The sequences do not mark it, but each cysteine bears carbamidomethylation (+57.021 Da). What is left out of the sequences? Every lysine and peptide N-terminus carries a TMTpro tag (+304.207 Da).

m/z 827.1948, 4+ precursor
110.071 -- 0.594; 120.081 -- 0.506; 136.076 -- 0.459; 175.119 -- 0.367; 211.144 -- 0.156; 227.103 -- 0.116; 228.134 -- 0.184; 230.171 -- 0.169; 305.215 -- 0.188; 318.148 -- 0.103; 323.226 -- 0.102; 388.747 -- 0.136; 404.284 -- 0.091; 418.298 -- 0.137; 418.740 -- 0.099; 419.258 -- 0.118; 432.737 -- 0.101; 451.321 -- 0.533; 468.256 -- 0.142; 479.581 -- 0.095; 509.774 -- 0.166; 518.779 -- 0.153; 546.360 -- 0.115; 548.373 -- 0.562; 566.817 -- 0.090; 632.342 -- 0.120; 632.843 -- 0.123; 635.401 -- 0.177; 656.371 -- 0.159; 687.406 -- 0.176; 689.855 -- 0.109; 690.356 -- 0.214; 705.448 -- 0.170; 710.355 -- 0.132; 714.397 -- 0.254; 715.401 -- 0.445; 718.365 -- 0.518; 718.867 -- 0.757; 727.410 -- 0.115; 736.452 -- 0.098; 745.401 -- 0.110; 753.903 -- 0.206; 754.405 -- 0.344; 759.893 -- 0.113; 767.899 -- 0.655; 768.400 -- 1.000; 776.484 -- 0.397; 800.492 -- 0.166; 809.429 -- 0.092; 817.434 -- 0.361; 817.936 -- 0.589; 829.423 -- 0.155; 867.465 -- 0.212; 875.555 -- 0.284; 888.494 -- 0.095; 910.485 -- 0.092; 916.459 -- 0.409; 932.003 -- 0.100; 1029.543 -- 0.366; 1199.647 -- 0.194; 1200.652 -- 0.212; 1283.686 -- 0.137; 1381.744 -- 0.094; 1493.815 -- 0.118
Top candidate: HVDAHATLNDGVVVQVM[+15.9949]GLLSNNNQALR
Match probability: 90%
Modified residues: oxidation on M17; Formula: C134[13C]7H234N42[15N]2O45S; Calculated mass: 3304.7271 Da; Error: +7.0 ppm; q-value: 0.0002; Observed mass: 3304.750 Da
Identified fragments:
- imm(H), 110.071
- y1, 175.119
- intact tag, 305.215
- int(M[+15.9949]GL), 318.148
- b5^2, 432.737
- b6^2, 468.256
- b7-H2O^2, 509.774
- b7^2, 518.779
- b9^2, 632.342
- b9^2 iso1, 632.843
- b3, 656.371
- b10^2, 689.855
- b11^2, 718.365
- b11^2 iso1, 718.867
- b4, 727.410
- b12^2, 767.899
- b12^2 iso1, 768.400
- b13^2, 817.434
- b13^2 iso1, 817.936
- y7, 829.423
- y8, 916.459
- y9, 1029.543
- y11, 1199.647
- y11 iso1, 1200.652

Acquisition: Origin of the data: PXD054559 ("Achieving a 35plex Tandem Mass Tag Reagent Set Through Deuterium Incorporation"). Sample origin: Homo sapiens. Recorded for this sample: material: cells. Protease: trypsin. Ion dissociation was performed by HCD.